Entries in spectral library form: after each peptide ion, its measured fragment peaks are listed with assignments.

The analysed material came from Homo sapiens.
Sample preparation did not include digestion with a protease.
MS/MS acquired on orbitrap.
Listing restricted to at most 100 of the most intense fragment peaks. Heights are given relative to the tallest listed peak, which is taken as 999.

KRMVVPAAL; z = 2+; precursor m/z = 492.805
70.066 478 Imm-P
72.082 445 Imm-V
77.253 37
80.190 34
84.045 82
84.082 88 Imm-K-NH3
86.097 799 Imm-L/I
89.444 36
90.316 40
102.056 61
104.054 101 Imm-M
110.072 99
115.087 51
118.710 40
120.081 276
129.102 344
132.102 366 y1
135.346 47
136.076 999
141.103 62 internal PA-CO
150.059 202
166.086 57
169.098 207 internal PA
172.508 54
182.082 59
184.074 179
184.209 45
199.145 58 internal VV
203.139 274 y2
208.893 96
208.905 257
219.150 84
222.475 54
240.135 109 internal PAA
249.161 55
277.119 74
283.144 195
356.722 29
371.229 208 y4
377.743 88
392.243 17
413.260 126
433.590 120
475.217 61
475.254 73
484.303 99
506.233 63
567.287 490
567.482 81
586.389 76 a5
614.387 433 b5
615.380 94
711.434 119 b6
739.035 73
754.480 96 a7
782.472 713 b7
853.503 589 b8
P(correct): 0.98

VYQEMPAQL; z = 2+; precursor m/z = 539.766
84.045 50 Imm-E-H2O
84.082 18
85.233 17
85.663 29
86.097 186 Imm-L/I
86.534 24
86.975 16
100.519 13
101.072 101 Imm-Q
101.627 14
102.055 11 Imm-E
120.081 84
129.103 61
132.102 81 y1
136.076 87 Imm-Y
136.945 12
141.103 11
166.087 18
169.097 15
185.165 11
186.124 16
197.129 22
208.654 25
235.144 38 a2
237.124 12
242.150 46 y2-H2O
243.134 69 y2-NH3
249.160 15
258.109 32
260.161 14 y2
263.139 15 b2
292.130 31
297.156 34 internal PAQ
389.149 15 internal QEM
391.199 18 b3
411.226 25 y4-NH3
428.250 68 y4
519.874 13
520.242 50 b4
526.401 25
533.011 10
533.053 22
552.277 63
647.045 13
651.278 71 b5
656.116 13
665.362 110
694.346 12
711.729 11
719.390 19
774.072 12
778.446 19
785.865 11
785.953 12
799.446 25
836.296 12
849.485 19
851.337 11
893.454 13
898.530 33
931.547 136
1061.594 96
1078.618 999
P(correct): 0.99

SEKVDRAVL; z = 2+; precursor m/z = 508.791
72.081 174 Imm-V
74.584 10
83.671 51
83.684 82
83.691 35
83.702 19
84.045 32 Imm-E-H2O
84.081 79 Imm-K-NH3
86.097 217 Imm-L/I
87.045 29
89.060 31
102.055 35 Imm-E
110.072 50
118.087 38
120.081 36
129.102 340
130.718 13
130.729 43
130.743 33
130.754 92
130.766 55
130.781 18
132.102 110 y1
133.086 28
136.076 70
159.076 15
171.076 32
185.092 15
189.087 99 a2
197.129 16
201.087 22
201.124 34
210.435 27
210.445 14
215.139 10
217.082 71 b2
219.134 23
229.119 13
231.170 21 y2
233.150 13
233.164 14
235.118 19
240.134 15
243.134 45
249.160 26
302.172 12
303.636 17
321.208 11
338.176 17
345.176 12 b3
384.686 17
393.709 17 b7++
398.204 17
441.172 14
444.247 29 b4
452.248 62
453.283 12
456.269 28 y8-H2O++
458.308 15 y4
459.226 24
460.291 14
465.273 20 y8++
491.807 15
499.294 11
523.014 31
573.335 156 y5
630.289 17
669.403 83
672.341 12
672.404 308 y6
682.330 17
688.292 17
699.309 23
717.318 80
774.411 12
783.473 53 y7-NH3
786.372 104
786.408 16 b7
800.498 426 y7
819.392 60
839.470 23
857.493 176
867.473 30 b8-H2O
883.392 22
885.471 207 b8
916.442 60
998.553 233
1016.573 999 parent
P(correct): 0.99

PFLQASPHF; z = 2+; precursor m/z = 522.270
78.939 11
79.713 10
84.045 81 Imm-Q-NH3
86.097 270 Imm-L/I
89.871 11
91.862 13
101.072 154 Imm-Q
104.331 13
105.189 14
110.072 234 Imm-H
116.522 13
120.081 205 Imm-F
129.066 12
129.103 13
130.435 11
132.102 96
136.076 68
143.721 14
147.087 11
159.092 24
166.062 12
166.086 16 y1
178.584 12
197.129 15
200.104 14 internal QA
207.112 16
207.124 66 internal PH-CO
209.538 60
209.551 13
209.563 17
209.572 21
209.581 13
215.699 12
217.134 999 a2
221.594 12
222.623 13
233.165 56
235.120 146 internal PH
237.124 142
242.150 159 internal LQ
243.134 67
245.129 721 b2
245.777 13
259.124 28
260.162 18
265.119 17
279.098 17
296.124 15
297.178 13
302.344 13
303.146 278 y2
314.692 26
328.188 22
328.690 25
358.214 101 b3
373.443 13
378.722 27
392.718 31
393.189 15 internal ASPH
399.254 20
400.199 563 y3
400.226 22
425.732 20
439.732 30 b8++
486.270 28 b4
487.230 63 y4
504.219 20
508.312 18
512.971 16
541.261 22
558.271 169 y5
584.331 78
606.339 21
627.381 33
634.331 33
644.346 22 b6
655.370 134
658.296 18
668.316 108 y6-H2O
669.301 302 y6-NH3
680.373 54
686.330 165 y6
701.843 19
756.438 26
779.444 31
781.404 33 y7-H2O
783.426 42
784.432 195
799.410 570 y7
832.033 23
866.971 22
912.495 30
946.479 209 y8
1028.274 23
P(correct): 0.99